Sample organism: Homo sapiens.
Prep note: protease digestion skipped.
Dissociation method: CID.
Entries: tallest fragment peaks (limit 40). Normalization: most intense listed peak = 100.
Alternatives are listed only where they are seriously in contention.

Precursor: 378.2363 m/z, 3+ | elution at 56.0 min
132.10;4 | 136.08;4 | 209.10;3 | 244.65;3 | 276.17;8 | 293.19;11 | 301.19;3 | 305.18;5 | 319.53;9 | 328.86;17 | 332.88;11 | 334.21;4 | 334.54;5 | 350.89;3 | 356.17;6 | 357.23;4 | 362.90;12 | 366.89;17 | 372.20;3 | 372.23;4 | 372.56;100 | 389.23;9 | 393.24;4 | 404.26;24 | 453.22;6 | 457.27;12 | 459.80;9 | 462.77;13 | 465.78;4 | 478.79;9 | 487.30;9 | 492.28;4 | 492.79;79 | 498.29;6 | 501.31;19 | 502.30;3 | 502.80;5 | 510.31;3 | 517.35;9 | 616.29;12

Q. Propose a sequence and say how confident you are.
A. KRTFLRQAL
Probability: 90%
Close rivals: none found

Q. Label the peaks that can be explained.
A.
mz,ion
132.10,y(1)
487.30,y(4)
502.80,y(8)^2
465.78,b(7)^2
501.31,b(8)^2
393.24,b(6)-NH3^2
457.27,b(7)-NH3^2
492.79,b(8)-NH3^2
372.23,precursor-H2O^3
372.56,precursor-NH3^3